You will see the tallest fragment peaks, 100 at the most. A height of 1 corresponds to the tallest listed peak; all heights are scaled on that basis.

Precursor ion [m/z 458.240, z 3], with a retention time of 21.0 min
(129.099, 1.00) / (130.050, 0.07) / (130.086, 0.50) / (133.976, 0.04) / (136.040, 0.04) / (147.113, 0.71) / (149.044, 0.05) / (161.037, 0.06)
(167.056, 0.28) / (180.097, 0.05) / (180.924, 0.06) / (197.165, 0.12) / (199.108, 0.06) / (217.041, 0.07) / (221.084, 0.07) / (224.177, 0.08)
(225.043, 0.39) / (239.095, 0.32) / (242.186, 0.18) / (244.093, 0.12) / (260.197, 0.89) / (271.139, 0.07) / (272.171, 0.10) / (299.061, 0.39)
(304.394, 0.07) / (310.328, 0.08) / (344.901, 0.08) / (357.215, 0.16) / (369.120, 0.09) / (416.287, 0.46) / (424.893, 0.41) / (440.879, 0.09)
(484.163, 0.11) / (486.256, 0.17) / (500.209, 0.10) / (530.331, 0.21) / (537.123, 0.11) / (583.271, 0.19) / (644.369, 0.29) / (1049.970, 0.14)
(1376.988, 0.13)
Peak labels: 147.113 = y1+ +K | 260.197 = y2+ +L | 416.287 = y4+ +GV | 530.331 = y5+ +N | 644.369 = y6+ +N | 242.186 = b2+ +KI | 357.215 = b3+ +D | 486.256 = b4+ +E | 130.086 = y1-NH3+ | 224.177 = b2-H2O+ | 583.271 = b5-NH3+ | 244.093 = EN internal | 271.139 = NGV internal
Sequence: KIDENENNGVLK (very high)
PTMs: none
Theoretical neutral mass: 1371.6994 Da
Intensity explained: 47%
Bonds covered: 8 of 11
Measured neutral mass: 1371.698 Da

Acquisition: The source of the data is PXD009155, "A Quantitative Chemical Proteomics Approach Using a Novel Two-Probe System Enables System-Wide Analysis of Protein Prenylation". Species listed for the study: Homo sapiens and Mus musculus. The peptides result from digestion with trypsin. Instrument | Q Exactive.